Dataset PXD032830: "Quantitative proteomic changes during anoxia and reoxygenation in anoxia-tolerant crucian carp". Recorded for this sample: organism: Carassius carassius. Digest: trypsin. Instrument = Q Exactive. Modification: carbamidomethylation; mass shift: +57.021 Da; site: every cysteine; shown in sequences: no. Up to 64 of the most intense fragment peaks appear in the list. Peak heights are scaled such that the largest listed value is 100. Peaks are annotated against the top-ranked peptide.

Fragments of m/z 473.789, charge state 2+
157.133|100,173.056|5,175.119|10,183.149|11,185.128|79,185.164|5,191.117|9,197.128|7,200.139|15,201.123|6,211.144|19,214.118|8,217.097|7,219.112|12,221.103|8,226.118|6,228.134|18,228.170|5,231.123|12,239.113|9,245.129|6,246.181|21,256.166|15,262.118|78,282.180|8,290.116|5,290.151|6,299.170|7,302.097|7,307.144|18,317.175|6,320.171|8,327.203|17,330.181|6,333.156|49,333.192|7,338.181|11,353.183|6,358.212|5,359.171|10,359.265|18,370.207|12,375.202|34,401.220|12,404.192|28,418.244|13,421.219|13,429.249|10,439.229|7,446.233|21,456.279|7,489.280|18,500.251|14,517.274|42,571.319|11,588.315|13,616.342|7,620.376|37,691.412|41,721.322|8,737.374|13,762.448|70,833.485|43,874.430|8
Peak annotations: 246.18 is y2 +VK | 359.27 is y3 +L | 620.38 is y5 +FN | 691.41 is y6 +A | 762.45 is y7 +A | 833.49 is y8 +A | 185.13 is b2 +LA | 256.17 is b3 +A | 327.20 is b4 +A | 588.32 is b6 +FN | 456.28 is y4-NH3 | 157.13 is a2 | 228.17 is a3 | 191.12 is int(AF-CO) | 200.14 is int(NL-CO) | 214.12 is int(AAA) | 219.11 is int(AF) | 228.13 is int(NL) | 262.12 is int(FN) | 290.15 is int(AAF) | 333.16 is int(AFN) | 375.20 is int(FNL) | 404.19 is int(AAFN)
Peptide: LAAAFNLVK 99%
Monoisotopic mass: 945.5648 Da; Share of listed intensity explained: 63%; Cleavages seen: 6 of 8; Precursor neutral mass: 945.563 Da